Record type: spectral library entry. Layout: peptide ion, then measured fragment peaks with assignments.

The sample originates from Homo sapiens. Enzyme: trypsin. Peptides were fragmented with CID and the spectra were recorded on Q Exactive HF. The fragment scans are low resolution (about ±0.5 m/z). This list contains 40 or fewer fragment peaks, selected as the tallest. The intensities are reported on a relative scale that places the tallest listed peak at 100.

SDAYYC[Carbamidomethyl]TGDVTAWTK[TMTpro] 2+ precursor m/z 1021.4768
451.3 35 y1
552.4 80 y2
553.4 28 y2 M+1
738.5 100 y3
739.4 65
803.7 20 y11^2+
809.5 67 y4
810.4 39 y4 M+1
910.5 97 y5
911.5 83
912.5 14
967.5 14
1003.8 12
1009.5 16 y6
1010.5 11 y6 M+1
1114.4 12 b10-H2O
1115.4 19
1124.6 11 y7
1125.6 15
1132.4 23 b10
1133.4 35
1181.6 26 y8
1182.7 33
1216.4 13
1233.4 12 b11
1234.5 16
1282.7 15 y9
1283.7 29
1286.5 13 b12-H2O
1287.5 21
1304.5 16 b12
1305.5 34
1442.7 17 y10
1443.7 27
1473.6 15
1490.5 10 b13
1491.6 40
1492.6 12
1574.6 11
1592.6 19
ID confidence: secure, 99%

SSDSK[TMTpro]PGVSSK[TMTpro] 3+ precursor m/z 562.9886
254.1 2
378.5 3
387.3 6
388.3 4
396.3 9 b5-H2O^2+
405.4 7 b5^2+
421.9 2
430.9 3
439.2 3
439.9 100 y6^2+
444.9 2
451.3 7 y1
473.5 2
482.4 2 b7^2+
502.3 3
505.1 2
514.0 3
518.0 2
520.4 4 y2-H2O
522.9 20 b8-H2O^2+
527.9 11
532.0 58 b8^2+
538.4 12 y2
539.4 2 y2 M+1
548.4 2
551.2 3
557.0 2
575.5 5 b9^2+
618.8 3 b10^2+
624.5 3
625.4 43 y3
626.4 10 y3 M+1
724.4 3 y4
781.4 2 y5
791.5 2
808.5 2
809.4 43 b5
810.4 12 b5 M+1
878.5 20 y6
879.5 7 y6 M+1
ID confidence: secure, 99%

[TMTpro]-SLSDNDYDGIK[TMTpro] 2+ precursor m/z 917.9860
392.3 6 b1
433.2 27 y1-H2O
451.3 30 y1
518.4 8
546.3 48 y2-H2O
621.4 43 y3
622.4 12
645.4 15
707.4 28 b4
809.5 100
810.4 17
865.3 13
883.1 37
886.0 15
887.5 14
895.5 7
899.6 30 y5
900.4 36
901.3 11
909.2 44 p-H2O^2+
910.0 8
936.4 26 b6
981.5 7
1026.6 66
1027.5 13
1128.5 22 y7
1129.6 8 y7 M+1
1214.6 56 b8
1215.6 16 b8 M+1
1289.7 62
1290.6 19
1384.6 19 b10
1402.8 12
1674.8 16
1675.7 8
1676.8 11
1677.8 17
1678.8 9
1679.8 17
1680.8 9
ID confidence: secure, 99%

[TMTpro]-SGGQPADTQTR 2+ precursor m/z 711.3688
376.2 5
392.4 9 b1
505.3 100 y4
506.2 20 y4 M+1
630.5 6
634.3 44 b4
641.2 9
658.7 6
662.6 17
665.4 6
666.4 6
668.6 7
675.5 10
680.5 10
682.7 7
683.6 10
689.3 10
693.4 61
694.2 7
694.9 7
696.0 8
699.5 14
700.5 6
702.6 37 p-H2O^2+
788.3 28 y7
789.5 6 y7 M+1
802.3 6 b6
917.4 84 b7
918.5 8 b7 M+1
973.5 6 y9
1030.5 13 y10
1117.4 7
1247.5 6 b10
1260.6 5
1261.6 16
1262.5 19
1263.6 17
1264.6 26
1265.5 16
1266.6 35
ID confidence: secure, 99%